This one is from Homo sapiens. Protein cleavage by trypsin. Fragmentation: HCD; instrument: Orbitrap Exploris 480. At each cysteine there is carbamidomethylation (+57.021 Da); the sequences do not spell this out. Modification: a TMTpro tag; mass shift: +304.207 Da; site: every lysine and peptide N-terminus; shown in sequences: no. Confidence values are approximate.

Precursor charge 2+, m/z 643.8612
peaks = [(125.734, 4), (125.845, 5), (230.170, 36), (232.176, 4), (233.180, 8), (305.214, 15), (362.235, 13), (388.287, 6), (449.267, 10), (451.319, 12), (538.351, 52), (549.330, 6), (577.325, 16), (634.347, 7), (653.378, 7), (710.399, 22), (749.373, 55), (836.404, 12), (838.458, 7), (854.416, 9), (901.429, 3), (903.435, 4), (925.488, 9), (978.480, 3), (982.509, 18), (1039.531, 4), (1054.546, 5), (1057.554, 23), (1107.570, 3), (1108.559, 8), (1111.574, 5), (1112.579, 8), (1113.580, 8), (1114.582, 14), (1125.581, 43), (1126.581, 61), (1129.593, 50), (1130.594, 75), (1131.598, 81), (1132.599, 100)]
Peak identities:
- 305.214: intact tag
- 362.235: b1
- 449.267: b2
- 451.319: y1
- 538.351: y2
- 549.330: a3
- 577.325: b3
- 634.347: b4
- 653.378: y3
- 710.399: y4
- 749.373: b5
- 836.404: b6
- 838.458: y5
- 925.488: y6
Best hit: GSQGDSK - firm
Elemental formula: C41[13C]14H93N11[15N]4O19
Error: -3.5 ppm
Share of listed intensity explained: 29%
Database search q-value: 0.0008